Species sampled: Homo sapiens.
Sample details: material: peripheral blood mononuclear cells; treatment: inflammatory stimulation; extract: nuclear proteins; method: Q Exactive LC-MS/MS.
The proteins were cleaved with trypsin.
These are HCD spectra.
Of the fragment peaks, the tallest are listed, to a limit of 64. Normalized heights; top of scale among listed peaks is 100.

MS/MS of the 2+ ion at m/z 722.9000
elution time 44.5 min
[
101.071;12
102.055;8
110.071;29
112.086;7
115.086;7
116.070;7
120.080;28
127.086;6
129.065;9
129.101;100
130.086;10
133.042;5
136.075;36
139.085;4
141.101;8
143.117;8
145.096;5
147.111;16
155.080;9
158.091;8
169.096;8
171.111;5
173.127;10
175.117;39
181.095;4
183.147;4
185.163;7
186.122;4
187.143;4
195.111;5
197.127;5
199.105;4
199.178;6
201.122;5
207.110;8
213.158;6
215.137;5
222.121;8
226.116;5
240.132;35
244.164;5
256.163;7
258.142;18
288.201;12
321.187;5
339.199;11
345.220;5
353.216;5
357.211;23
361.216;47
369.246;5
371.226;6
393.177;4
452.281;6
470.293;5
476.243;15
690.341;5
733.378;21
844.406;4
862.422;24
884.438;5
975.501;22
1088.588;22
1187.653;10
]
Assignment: EKVLIEGSIN[Deamidated]SVR
How sure: highly likely, 90%
Mods: deamidation on N10 | Chemical formula: C62H109N17O22 | Calculated monoisotopic mass: 1443.7933 Da | Precursor mass error: -5.4 ppm | Explained intensity: 45% | From protein: Actin-related protein 2/3 complex subunit 4 (ARPC4, P59998) | Organism: Homo sapiens
Peaks accounted for:
a(1)	102.055
Imm-R-NH3	112.086
y(1)-NH3	158.091
int SI-CO	173.127
y(1)	175.117
int VL-CO	185.163
int SI	201.122
int VL	213.158
b(2)-H2O	240.132
b(2)	258.142
b(3)-H2O	339.199
b(3)	357.211
y(3)	361.216
b(4)-H2O	452.281
b(4)	470.293
y(4)	476.243
y(7)	733.378
y(8)-H2O	844.406
y(8)	862.422
y(9)	975.501
y(10)	1088.588
y(11)	1187.653